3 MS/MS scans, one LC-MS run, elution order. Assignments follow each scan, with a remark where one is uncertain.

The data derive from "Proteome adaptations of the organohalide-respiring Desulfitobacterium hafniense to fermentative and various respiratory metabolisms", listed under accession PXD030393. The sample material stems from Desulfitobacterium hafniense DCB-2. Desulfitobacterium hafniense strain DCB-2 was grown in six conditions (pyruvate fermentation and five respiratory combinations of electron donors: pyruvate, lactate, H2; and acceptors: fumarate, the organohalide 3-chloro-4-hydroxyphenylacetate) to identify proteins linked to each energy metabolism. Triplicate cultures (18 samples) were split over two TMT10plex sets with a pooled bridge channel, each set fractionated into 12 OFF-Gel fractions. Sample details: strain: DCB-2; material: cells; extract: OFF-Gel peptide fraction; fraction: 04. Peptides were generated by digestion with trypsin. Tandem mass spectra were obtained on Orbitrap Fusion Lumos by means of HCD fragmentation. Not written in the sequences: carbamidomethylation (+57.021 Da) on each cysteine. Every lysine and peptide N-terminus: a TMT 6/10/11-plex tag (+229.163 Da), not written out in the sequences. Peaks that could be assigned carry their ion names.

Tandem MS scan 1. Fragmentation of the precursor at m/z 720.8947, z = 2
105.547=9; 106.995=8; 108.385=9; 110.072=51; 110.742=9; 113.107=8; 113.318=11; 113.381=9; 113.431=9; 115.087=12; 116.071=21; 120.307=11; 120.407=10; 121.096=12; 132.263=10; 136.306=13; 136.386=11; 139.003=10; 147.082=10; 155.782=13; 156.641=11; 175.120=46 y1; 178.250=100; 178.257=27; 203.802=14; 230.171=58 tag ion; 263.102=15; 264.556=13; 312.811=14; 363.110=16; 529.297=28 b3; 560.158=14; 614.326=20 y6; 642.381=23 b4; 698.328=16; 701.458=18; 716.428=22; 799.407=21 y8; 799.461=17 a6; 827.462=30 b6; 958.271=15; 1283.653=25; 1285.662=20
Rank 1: ANNLGQPGLGDR (tentative, 60%); something else (tentative, 40%)

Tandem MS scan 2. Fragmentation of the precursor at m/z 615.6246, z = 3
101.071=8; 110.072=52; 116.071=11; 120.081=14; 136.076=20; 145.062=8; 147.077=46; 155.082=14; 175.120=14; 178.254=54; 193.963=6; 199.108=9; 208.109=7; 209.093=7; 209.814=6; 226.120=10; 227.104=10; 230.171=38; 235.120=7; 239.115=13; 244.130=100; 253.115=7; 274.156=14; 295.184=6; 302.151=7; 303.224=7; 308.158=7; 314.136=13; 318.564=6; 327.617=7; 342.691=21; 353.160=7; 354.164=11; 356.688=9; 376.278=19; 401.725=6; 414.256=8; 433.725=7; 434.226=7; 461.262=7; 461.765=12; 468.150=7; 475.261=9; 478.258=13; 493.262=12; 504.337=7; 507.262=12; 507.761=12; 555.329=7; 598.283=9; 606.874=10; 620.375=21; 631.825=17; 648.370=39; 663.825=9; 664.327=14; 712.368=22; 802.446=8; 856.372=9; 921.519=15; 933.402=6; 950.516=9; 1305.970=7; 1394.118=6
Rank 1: no peptide assigned

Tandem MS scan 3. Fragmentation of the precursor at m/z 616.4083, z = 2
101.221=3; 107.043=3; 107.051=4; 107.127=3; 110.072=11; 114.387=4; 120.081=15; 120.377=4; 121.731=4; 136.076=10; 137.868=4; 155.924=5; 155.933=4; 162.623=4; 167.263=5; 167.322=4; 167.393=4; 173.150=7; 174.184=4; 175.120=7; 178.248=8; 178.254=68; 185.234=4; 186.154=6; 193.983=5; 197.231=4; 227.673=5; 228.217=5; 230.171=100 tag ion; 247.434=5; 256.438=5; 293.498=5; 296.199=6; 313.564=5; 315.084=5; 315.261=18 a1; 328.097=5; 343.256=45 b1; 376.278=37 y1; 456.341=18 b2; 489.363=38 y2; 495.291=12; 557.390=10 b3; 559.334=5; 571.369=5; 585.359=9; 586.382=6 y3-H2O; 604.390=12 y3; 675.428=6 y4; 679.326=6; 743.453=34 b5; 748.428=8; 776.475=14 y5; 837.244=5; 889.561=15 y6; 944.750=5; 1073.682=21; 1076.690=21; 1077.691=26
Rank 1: LLTADLK (good, 90%)